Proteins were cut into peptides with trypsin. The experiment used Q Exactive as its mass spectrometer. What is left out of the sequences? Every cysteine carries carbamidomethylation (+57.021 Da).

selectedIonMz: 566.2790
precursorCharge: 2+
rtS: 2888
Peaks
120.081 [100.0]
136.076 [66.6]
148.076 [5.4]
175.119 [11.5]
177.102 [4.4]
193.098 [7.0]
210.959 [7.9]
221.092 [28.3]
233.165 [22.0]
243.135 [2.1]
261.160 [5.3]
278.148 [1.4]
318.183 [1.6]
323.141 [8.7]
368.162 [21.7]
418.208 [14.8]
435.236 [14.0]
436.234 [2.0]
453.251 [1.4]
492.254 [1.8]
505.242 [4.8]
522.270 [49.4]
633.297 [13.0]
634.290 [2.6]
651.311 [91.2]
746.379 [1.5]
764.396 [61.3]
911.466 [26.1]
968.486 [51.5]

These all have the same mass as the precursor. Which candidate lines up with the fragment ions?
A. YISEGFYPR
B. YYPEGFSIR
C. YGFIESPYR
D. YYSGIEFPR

C
Ion matches (b and y): 3 for A, 2 for B, 9 for C and 2 for D.

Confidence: near certain
Peak labels: imm(F) 120.081; y5 651.311; imm(Y) 136.076; y6 764.396; y8 968.486; y4 522.270; b2 221.092; y7 911.466; int FI-CO 233.165; b3 368.162; y3-NH3 418.208; y3 435.236; y5-H2O 633.297; y1 175.119; a2 193.098; int FI 261.160; y4-NH3 505.242; y5-NH3 634.290; int IE 243.135; int GFI 318.183; y6-H2O 746.379